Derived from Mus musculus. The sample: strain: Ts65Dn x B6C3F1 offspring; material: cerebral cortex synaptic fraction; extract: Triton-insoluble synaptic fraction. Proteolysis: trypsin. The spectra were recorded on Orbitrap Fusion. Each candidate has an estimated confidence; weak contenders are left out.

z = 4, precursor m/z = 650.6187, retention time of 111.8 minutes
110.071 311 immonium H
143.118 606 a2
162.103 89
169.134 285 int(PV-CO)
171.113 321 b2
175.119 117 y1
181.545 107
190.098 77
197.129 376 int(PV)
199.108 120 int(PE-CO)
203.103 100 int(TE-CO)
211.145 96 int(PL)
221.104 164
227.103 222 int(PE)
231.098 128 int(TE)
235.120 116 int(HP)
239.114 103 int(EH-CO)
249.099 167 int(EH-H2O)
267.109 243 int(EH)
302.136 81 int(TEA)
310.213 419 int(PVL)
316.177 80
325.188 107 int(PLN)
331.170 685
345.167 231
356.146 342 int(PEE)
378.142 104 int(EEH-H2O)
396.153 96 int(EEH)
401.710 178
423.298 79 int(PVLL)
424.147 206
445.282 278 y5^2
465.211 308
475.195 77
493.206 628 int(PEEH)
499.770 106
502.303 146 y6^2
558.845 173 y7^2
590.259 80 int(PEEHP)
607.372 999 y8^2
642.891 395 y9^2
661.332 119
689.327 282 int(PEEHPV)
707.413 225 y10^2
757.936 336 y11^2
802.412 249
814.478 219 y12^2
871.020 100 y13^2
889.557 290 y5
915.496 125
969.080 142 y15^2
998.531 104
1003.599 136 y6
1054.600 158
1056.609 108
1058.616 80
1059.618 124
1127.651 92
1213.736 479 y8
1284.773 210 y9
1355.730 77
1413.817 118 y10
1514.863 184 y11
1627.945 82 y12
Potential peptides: {"VAPEEHPVLLTEAPLNPK(+304.21)ANR": "confident"}
Modifications: a TMTpro tag on K18
Chemical formula: C110[13C]7H192N30[15N]2O34
Theoretical neutral mass: 2598.4454 Da
Error: +0.1 ppm
Intensity explained: 74%
Backbone bonds with an ion: 12 of 20
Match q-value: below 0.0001
Observed mass: 2598.446 Da
Order not fixed by the main ion series: V1-A2, P3-H6, P7-V8, P17-N20